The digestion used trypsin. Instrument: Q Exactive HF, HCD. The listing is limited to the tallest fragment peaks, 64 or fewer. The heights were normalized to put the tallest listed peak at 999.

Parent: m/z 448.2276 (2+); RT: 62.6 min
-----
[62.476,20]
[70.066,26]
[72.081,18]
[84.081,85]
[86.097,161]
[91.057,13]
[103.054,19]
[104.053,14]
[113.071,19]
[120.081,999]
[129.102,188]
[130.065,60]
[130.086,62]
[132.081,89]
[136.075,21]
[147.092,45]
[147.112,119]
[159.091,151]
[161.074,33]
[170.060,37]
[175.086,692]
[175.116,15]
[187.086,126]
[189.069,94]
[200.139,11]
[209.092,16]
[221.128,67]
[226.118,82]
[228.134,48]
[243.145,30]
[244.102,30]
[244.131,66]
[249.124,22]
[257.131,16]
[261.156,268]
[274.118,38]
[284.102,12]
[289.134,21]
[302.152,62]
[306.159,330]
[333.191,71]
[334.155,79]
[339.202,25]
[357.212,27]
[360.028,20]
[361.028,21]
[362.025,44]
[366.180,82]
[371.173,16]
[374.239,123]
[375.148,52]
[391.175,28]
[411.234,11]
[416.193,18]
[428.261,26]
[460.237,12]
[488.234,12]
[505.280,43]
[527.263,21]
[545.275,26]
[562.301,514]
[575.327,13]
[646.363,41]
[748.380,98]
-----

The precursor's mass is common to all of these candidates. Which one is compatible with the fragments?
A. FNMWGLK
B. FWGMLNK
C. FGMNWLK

Selected: B, FWGMLNK.

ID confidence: 0.99
Peak annotations: 147.112: y1; 261.156: y2; 374.239: y3; 505.280: y4; 562.301: y5; 748.380: y6; 334.155: b2; 391.175: b3; 129.102: y1-H2O; 130.086: y1-NH3; 243.145: y2-H2O; 244.131: y2-NH3; 357.212: y3-NH3; 545.275: y5-NH3; 366.180: y6-NH3++; 306.159: a2; 161.074: int. GM-CO; 189.069: int. GM; 200.139: int. LN-CO; 228.134: int. LN; 302.152: int. GML; 375.148: int. WGM; 416.193: int. GMLN; 488.234: int. WGML; 84.081: Imm-K-NH3; 86.097: Imm-L/I; 104.053: Imm-M; 120.081: Imm-F; 159.091: Imm-W